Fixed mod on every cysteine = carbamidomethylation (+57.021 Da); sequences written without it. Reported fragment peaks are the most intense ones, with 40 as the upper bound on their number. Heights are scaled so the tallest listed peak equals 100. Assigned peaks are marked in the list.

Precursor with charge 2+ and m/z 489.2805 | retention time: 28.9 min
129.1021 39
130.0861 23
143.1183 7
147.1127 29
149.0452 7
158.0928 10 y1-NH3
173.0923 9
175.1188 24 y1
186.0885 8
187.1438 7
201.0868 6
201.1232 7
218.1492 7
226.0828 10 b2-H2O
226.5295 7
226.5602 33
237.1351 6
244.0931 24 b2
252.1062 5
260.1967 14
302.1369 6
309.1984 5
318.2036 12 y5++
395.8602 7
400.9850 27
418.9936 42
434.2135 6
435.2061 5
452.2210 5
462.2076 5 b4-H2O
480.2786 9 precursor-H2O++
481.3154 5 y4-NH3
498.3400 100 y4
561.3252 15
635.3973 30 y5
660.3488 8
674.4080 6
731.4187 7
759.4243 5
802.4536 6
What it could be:
- ENVHPIIR, very high
Formula: C43H72N14O12 | Monoisotopic mass: 976.5454 Da | Matched intensity: 39% | Backbone bonds with an ion: 4 of 7 | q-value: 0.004 | Measured neutral mass: 976.546 Da | Order not fixed by the main ion series: E1-N2, P5-I7

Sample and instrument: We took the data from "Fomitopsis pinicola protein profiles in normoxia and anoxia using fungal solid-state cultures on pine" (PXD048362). Sampled organism(s): Fomitopsis pinicola. Enzyme: trypsin. Instrument = Orbitrap Exploris 480.